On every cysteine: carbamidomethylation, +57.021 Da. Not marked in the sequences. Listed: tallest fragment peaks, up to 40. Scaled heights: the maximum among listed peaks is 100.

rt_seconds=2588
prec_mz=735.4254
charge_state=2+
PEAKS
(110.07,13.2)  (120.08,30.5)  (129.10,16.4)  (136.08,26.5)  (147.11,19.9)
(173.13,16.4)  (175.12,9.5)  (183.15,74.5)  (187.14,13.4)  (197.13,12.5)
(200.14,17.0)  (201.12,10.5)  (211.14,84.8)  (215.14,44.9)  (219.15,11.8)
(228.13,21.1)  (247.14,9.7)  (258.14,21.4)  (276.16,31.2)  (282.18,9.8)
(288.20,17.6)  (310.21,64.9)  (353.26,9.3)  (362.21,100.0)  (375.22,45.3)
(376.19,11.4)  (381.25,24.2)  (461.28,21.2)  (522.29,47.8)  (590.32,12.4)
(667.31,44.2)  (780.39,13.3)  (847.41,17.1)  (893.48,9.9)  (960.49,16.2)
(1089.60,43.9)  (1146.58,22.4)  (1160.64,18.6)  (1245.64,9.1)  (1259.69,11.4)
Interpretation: PLVAPVILPEMYK 99%
Mods: none; Theoretical neutral mass: 1468.8364 Da; Matched intensity: 45%; From protein: Importin-9 (IPO9, Q96P70); Location: 183-195; Organism: Homo sapiens; Precursor neutral mass: 1468.836 Da; Residues whose order the peaks leave open: P1-L2, P5-V6, P9-Y12
Assignments:
129.10 → y1-H2O
136.08 → immonium Y
147.11 → y1
183.15 → a2
197.13 → internal-PV
211.14 → b2
310.21 → b3
353.26 → a4
381.25 → b4
667.31 → y5
780.39 → y6
893.48 → y7
1089.60 → y9
1160.64 → y10
1259.69 → y11

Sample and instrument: Sample source (organism): Homo sapiens. The experiment used HCD for fragmentation.